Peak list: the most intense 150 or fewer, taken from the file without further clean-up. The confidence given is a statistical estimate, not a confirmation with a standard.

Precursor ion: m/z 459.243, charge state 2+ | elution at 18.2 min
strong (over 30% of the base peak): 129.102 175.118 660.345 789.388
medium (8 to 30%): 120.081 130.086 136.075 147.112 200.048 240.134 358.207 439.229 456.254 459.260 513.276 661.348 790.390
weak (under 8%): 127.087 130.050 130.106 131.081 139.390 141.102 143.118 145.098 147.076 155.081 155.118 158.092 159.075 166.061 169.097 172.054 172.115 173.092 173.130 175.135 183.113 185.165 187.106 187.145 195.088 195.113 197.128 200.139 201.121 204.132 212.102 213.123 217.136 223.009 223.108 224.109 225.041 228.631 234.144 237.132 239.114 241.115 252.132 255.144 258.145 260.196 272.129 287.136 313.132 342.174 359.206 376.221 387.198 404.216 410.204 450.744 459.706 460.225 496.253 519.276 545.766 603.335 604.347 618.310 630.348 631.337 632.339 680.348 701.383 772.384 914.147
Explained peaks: 120.08 (imm F); 127.09 (GP-CO internal); 155.08 (GP internal); 158.09 (y(1)-NH3); 175.12 (y(1)); 195.11 (PP internal); 223.11 (b(4)-NH3++); 228.63 (y(4)++); 240.13 (b(2)-H2O); 241.12 (b(2)-NH3); 252.13 (GPP internal); 258.15 (b(2)); 342.17 (y(3)-NH3); 387.20 (b(3)-H2O); 439.23 (y(4)-NH3); 456.25 (y(4)); 496.25 (y(5)-NH3); 513.28 (y(5)); 660.35 (y(6)); 661.35 (y(6) isotope); 789.39 (y(7)); 790.39 (y(7) isotope)
Plausible peptides:
1) KEFGPPSR: 99%
Modifications: none; Explained intensity: 42%; Backbone bonds with an ion: 5 of 7; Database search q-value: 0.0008; Source protein: Kinesin-like protein KIF2A (Kif2a, P28740); Protein positions: 146-153; Species: Mus musculus; Observed mass: 916.471 Da

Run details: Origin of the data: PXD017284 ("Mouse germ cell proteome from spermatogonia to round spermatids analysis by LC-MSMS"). Biological source: Mus musculus. The sample: material: male germ cells; fraction: fraction 2. Proteins were cut into peptides with trypsin. The fragmentation method was HCD, and the measurements were made on Q Exactive HF.